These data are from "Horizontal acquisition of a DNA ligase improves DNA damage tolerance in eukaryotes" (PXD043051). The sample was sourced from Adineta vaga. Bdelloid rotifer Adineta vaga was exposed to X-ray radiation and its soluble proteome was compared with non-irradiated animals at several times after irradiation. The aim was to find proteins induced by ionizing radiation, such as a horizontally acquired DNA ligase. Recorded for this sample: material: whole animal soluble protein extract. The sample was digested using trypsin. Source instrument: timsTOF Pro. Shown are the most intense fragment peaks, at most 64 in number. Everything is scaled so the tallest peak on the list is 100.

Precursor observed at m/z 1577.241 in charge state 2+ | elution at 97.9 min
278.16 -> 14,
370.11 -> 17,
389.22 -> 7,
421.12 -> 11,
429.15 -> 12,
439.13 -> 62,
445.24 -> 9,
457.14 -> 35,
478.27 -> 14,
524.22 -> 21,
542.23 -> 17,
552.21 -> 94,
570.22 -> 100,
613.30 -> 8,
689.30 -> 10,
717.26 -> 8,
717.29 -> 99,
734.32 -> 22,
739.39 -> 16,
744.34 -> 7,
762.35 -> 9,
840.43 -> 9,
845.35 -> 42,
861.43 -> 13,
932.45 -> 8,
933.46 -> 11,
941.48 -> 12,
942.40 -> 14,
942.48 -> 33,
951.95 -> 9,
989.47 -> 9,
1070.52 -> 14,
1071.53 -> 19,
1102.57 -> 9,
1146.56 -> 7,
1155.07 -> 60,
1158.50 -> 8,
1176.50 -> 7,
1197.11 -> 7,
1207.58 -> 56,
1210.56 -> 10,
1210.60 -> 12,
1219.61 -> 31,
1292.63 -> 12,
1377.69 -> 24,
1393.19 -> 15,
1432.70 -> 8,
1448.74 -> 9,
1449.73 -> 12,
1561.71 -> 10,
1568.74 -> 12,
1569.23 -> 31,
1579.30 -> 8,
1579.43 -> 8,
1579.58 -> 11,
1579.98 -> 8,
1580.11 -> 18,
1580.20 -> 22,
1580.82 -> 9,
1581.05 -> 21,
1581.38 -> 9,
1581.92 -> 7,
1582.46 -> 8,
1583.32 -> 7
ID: C[+39.9949]PESLFQPSFLGMEVAGIHETTFNSIMK, 0.70; else another sequence or form, 0.30
Fragment ions:
278.16: y2
370.11: b3
429.15: a4
439.13: b4-H2O
445.24: internal PSFL
457.14: b4
478.27: y4
542.23: a5
552.21: b5-H2O
570.22: b5
689.30: a6
717.29: b6
739.39: y6
840.43: y7
845.35: b7
941.48: y8
942.40: b8
1070.52: y9
1146.56: y21-NH3^2+
1155.07: y21^2+
1158.50: b10-H2O
1176.50: b10
1207.58: y10
1210.60: y22-NH3^2+
1292.63: y23^2+
1377.69: y12
1448.74: y13
1449.73: y13 M+1
1568.74: parent-NH3^2+